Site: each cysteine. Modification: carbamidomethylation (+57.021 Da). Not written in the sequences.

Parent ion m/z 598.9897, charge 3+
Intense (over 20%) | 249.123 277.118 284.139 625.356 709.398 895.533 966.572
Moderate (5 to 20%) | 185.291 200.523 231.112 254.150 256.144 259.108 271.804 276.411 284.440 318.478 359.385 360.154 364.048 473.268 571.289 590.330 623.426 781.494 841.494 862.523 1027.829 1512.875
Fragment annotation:
| m/z | ion |
|---|---|
| 249.12 | a2 |
| 256.14 | int. PW-CO |
| 259.11 | b2-H2O |
| 277.12 | b2 |
| 284.14 | int. PW |
| 360.15 | b3-H2O |
| 473.27 | y13^3 |
| 623.43 | y5 |
| 625.36 | y11^2 |
| 709.40 | y13^2 |
| 781.49 | y7 |
| 895.53 | y8 |
| 966.57 | y9 |
Proposed peptides: {"EFTPAPWANGTIHLLK": "good"}
Chemical formula: C85H127N21O22 | Calculated monoisotopic mass: 1793.9465 Da | Mass error: +0.5 ppm | Bond coverage: 7 of 15 | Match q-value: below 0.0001 | From protein: ABC1 atypical kinase-like domain-containing protein (CTHT_0067700, G0SGV4) | Residues: 169-184 | Organism: Chaetomium thermophilum | Residues the ladder does not order: E1-F2, P4-A5, P6-W7, G10-T11, I12-K16

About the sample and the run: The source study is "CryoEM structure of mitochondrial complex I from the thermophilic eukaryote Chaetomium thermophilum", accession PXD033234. The analysed material came from Thermochaetoides thermophila. Sample details: material: purified mitochondrial complex I. The peptides come from proteins digested with trypsin. Run on Orbitrap Fusion Lumos, fragmented with HCD.